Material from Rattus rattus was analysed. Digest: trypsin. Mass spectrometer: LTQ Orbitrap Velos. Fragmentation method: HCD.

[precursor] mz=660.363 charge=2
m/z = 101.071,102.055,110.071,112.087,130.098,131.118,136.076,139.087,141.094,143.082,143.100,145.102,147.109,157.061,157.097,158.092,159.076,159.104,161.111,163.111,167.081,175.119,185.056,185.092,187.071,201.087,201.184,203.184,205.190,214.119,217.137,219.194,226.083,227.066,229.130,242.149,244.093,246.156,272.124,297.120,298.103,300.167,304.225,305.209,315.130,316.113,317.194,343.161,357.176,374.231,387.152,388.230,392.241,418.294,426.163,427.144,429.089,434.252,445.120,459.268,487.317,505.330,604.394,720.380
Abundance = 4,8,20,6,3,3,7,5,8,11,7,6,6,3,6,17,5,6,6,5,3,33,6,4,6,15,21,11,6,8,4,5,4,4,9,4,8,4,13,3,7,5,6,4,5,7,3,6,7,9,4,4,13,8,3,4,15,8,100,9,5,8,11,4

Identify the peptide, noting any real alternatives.
(+304.21)-LQDAEAAAAR
Match probability: 0.99
Other candidates: none in contention

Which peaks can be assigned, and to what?
mz,ion
175.12,y1 +R
246.16,y2 +A
317.19,y3 +A
388.23,y4 +A
459.27,y5 +A
418.29,b1 +(+304.21)-L
158.09,y1-NH3
229.13,y2-NH3
300.17,y3-NH3
101.07,immonium Q
102.06,immonium E
112.09,immonium R-NH3
305.21,tag ion